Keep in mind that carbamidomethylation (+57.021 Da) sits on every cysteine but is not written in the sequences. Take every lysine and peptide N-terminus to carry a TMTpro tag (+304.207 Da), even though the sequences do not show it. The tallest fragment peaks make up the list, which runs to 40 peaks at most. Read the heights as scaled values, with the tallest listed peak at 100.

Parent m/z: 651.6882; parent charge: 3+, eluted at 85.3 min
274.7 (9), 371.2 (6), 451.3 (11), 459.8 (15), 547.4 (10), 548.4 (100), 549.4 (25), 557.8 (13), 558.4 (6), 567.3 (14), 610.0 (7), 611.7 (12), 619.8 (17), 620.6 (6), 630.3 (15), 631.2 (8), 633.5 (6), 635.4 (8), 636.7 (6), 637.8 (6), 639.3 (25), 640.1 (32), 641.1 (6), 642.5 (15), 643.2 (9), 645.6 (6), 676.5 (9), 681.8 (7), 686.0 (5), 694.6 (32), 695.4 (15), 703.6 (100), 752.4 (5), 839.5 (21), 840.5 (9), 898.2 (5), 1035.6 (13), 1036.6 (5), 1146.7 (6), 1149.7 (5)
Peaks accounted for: [(274.7, "y2²⁺"), (451.3, "y1"), (459.8, "y5²⁺ or b7-H2O²⁺"), (548.4, "y2"), (549.4, "y2+i"), (557.8, "y7²⁺"), (630.3, "b10-H2O²⁺ or y9²⁺"), (639.3, "b10²⁺"), (676.5, "y3"), (694.6, "b11-H2O²⁺"), (703.6, "b11²⁺"), (752.4, "b5"), (839.5, "b6"), (840.5, "b6+i"), (1035.6, "b8"), (1036.6, "b8+i"), (1149.7, "b9")]
Rank 1: N(deam)GSMGSPVNQQPK - good
Modifications: deamidation on N1
Molecular formula: C70[13C]14H139N19[15N]4O27S
Theoretical neutral mass: 1952.0283 Da
Share of listed intensity explained: 66%
From protein: Protein FAM219A (FAM219A, Q8IW50)
Location: 67-79
Organism: Homo sapiens
Residues the ladder does not order: N1-G5, P7-V8

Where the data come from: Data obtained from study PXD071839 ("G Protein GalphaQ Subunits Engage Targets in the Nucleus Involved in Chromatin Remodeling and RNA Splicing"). The sample under study is from Homo sapiens. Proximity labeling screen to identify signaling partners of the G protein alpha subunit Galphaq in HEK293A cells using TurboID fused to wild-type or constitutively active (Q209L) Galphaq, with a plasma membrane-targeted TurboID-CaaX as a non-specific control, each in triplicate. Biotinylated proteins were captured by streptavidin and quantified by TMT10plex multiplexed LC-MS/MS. Recorded for this sample: strain: HEK293A; material: cells; extract: streptavidin pulldown of biotinylated proteins; multiplexed conditions: Galphaq(Q209L)-TurboID, Galphaq(wild type)-TurboID, TurboID-CaaX control. Digestion was done with trypsin. Recorded with CID fragmentation (instrument: Orbitrap Fusion). Fragments were measured at unit resolution, so match them within 0.5 m/z.